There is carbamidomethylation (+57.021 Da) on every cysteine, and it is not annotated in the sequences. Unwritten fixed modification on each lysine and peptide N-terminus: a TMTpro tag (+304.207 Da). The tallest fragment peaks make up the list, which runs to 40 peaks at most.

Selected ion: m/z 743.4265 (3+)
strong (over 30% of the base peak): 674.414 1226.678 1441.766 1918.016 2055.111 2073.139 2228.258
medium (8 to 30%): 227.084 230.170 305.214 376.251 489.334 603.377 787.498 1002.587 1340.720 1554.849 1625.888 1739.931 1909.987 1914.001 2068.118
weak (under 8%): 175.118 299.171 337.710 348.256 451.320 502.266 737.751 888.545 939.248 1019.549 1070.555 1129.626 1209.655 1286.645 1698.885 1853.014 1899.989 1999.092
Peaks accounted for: 175.118 = y1 | 1129.626 = y7 | 1226.678 = y8 | 1340.720 = y9 | 1441.766 = y10 | 1554.849 = y11 | 1625.888 = y12 | 1739.931 = y13 | 1853.014 = y14 | 376.251 = b1 | 489.334 = b2 | 603.377 = b3 | 674.414 = b4 | 787.498 = b5 | 888.545 = b6 | 1002.587 = b7 | 1209.655 = y8-NH3 | 348.256 = a1 | 737.751 = parent-NH3+++ | 2228.258 = parent | 299.171 = internal-LNA | 305.214 = cleaved tag
Peptide matches:
1. ALNAITNPGTNSYKR [0.50]
2. ALNALTNPGTNSYKR [0.50]
Neutral mass: 2227.258 Da

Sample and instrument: Cleaved with trypsin. Instrument = Orbitrap Exploris 480. The peak lists were processed by MaxQuant, which moves fragments of known charge to their 1+ m/z.